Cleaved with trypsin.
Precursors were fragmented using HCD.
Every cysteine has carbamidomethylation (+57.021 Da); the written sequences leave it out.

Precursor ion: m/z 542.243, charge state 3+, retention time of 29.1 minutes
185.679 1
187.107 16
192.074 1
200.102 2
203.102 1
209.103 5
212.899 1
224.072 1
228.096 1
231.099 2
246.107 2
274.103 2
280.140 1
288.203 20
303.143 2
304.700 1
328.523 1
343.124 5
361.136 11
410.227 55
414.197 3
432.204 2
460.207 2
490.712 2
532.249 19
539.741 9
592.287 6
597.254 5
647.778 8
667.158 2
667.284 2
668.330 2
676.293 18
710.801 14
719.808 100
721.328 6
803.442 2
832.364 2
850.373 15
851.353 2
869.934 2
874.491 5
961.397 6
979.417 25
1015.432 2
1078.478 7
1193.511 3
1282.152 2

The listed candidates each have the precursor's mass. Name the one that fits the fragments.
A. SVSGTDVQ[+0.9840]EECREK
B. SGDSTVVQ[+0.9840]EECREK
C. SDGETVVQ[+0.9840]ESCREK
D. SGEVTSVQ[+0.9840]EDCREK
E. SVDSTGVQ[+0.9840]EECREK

SVSGTDVQ[+0.9840]EECREK, candidate A.

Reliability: 0.99
Ions assigned:
| m/z | ion |
|---|---|
| 719.808 | y12++ |
| 979.417 | y7+ |
| 676.293 | y11++ |
| 187.107 | b2+ |
| 850.373 | y6+ |
| 710.801 | y12-H2O++ |
| 361.136 | int(SGTD) |
| 539.741 | y8++ |
| 647.778 | y10++ |
| 1078.478 | y8+ |
| 721.328 | y5+ |
| 961.397 | y7-H2O+ |
| 592.287 | y4+ |
| 597.254 | y9++ |
| 1193.511 | y9+ |
| 414.197 | b5-H2O+ |
| 667.284 | y11-H2O++ |
| 832.364 | y6-H2O+ |
| 1015.432 | b10-H2O+ |
| 432.204 | b5+ |
| 246.107 | int(SGT) |
| 274.103 | int(GTD) |
| 228.096 | int(SGT-H2O) |